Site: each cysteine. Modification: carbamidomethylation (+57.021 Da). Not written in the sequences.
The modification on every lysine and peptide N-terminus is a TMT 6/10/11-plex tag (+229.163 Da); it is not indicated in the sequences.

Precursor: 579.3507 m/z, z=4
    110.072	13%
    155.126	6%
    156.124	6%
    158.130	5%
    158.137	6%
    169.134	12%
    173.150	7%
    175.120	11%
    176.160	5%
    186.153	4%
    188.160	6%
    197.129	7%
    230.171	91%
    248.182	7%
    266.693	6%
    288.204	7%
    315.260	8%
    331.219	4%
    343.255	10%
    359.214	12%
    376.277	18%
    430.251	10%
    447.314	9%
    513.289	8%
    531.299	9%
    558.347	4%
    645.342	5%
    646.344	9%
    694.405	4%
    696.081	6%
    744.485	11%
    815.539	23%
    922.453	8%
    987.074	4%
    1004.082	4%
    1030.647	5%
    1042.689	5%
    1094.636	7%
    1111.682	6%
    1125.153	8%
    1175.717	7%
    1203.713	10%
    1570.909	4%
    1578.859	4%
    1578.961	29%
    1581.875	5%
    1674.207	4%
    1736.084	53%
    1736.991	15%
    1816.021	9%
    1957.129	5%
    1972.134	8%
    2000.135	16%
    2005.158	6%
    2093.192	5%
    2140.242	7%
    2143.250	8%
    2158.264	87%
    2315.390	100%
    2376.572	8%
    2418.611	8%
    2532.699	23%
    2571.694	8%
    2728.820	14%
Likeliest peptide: ISGASNSKPNRPSLAK
Match probability: 0.90
Also possible: nothing close
Monoisotopic mass: 2313.3737 Da | Precursor error: -0.0 ppm | From protein: E3 ubiquitin-protein ligase HERC2 (HERC2, O95714) | Residues: 3367-3382 | Neutral mass: 2313.374 Da | Order taken from the database: S2-A4, S5-K8, P9-R11, P12-L14
Peak annotations: cleaved tag at 230.171 | a1+ at 315.260 | b1+ at 343.255 | y1+ at 376.277 | y2+ at 447.314 | b4+ at 558.347 | y5+ at 744.485 | y8+ at 1111.682 | a8+ at 1175.717 | b8+ at 1203.713 | b11+ at 1570.909 | b13-H2O+ at 1736.991 | y15+ at 1972.134

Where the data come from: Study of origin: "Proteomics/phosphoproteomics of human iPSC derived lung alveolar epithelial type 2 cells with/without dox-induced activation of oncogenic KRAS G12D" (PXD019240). Source organism: Homo sapiens. The sample: strain: iPSC line with NKX2-1 GFP and SFTPC tdTomato reporters; material: iPSC-derived alveolar epithelial type 2 cells; genotype: doxycycline-inducible KRAS G12D in AAVS1; extract: whole proteome; tmt mix: doxycycline vs vehicle. The digestion used trypsin. Recorded on Q Exactive HF-X. Fragment m/z values are singly charged equivalents where a charge could be assigned, and as recorded otherwise.